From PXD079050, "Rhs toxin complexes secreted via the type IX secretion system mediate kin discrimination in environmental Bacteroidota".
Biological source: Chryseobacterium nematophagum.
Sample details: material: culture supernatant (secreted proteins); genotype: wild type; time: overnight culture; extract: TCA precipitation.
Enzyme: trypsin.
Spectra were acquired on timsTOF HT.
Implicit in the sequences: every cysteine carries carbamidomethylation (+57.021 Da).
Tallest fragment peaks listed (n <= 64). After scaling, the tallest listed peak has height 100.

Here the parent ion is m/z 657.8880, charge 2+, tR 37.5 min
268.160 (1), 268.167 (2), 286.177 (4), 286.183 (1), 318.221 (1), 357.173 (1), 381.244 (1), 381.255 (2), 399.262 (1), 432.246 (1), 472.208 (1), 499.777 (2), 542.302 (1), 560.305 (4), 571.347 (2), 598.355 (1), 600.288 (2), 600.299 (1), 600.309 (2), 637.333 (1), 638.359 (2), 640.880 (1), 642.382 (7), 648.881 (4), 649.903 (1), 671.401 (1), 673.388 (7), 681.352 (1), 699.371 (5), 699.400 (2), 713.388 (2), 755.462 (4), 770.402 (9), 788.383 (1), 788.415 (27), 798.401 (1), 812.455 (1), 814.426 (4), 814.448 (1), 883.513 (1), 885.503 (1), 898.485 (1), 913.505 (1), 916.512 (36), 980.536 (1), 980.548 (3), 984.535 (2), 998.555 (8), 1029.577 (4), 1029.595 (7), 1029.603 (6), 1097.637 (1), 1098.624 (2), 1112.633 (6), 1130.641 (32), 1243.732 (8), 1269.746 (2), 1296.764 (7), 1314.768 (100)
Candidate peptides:
#1 ALTIKDLQDVAK (confidence 0.99)
Modified residues: none; Calculated monoisotopic mass: 1313.7555 Da; Precursor error: +4.5 ppm; Intensity explained: 80%; Bonds covered: 9 of 11; Protein: Insulinase family protein (D1632_06190, A0A3M7L9I9); Residues: 903-914; Protein's organism: Chryseobacterium nematophagum; Precursor neutral mass: 1313.761 Da; Order taken from the database: V10-K12
Peak assignments: 268.17 [b3-H2O], 286.18 [b3], 381.26 [b4-H2O], 399.26 [b4], 432.25 [y4], 472.21 [DLQD internal], 499.78 [b9²⁺], 560.31 [y5], 642.38 [b6], 648.88 [parent-H2O²⁺], 673.39 [y6], 755.46 [b7], 770.40 [y7-H2O], 788.42 [y7], 916.51 [y8], 980.54 [b9-H2O], 998.56 [b9], 1029.60 [y9], 1112.63 [y10-H2O], 1130.64 [y10], 1243.73 [y11], 1314.77 [parent]